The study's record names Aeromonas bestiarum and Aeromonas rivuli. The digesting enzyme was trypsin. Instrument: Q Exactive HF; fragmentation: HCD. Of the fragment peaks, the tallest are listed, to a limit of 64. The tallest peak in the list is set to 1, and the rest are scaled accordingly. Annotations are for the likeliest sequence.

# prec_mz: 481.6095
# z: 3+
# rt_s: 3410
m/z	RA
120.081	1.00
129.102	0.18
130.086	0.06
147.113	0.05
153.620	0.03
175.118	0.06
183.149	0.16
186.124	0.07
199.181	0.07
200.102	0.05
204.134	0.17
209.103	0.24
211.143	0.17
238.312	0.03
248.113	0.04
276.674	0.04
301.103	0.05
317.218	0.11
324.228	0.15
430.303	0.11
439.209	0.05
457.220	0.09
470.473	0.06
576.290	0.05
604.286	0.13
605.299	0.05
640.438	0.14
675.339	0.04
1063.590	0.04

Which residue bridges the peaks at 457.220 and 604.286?
Spacing 147.066 -> phenylalanine (F), residue mass 147.068.

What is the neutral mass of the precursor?
1441.807 Da = 3 × (m/z − 1.00728).

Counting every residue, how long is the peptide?
The peptide has 13 residues.

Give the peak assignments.
147.11 → y1
204.13 → y2
317.22 → y3
430.30 → y4
640.44 → y6
209.10 → b2
457.22 → b4
604.29 → b5
129.10 → y1-H2O
130.09 → y1-NH3
186.12 → y2-H2O
439.21 → b4-H2O
576.29 → a5
183.15 → int. PI-CO
200.10 → int. AQ
211.14 → int. PI
324.23 → int. PIL
120.08 → imm F

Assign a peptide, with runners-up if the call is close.
HATFFAQPILLGK (confidence 99%)

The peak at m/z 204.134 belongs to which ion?
What appears at m/z 204.134 is y2, namely the last 2 residues (GK), charge 1+.

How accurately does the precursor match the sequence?
The calculated m/z comes out at 481.6100, for an error of -1.0 ppm.

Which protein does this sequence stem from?
Malate dehydrogenase (mdh, H9XW94, Aeromonas bestiarum), residues 260 to 272; the same sequence is also encoded elsewhere (other genes: 1).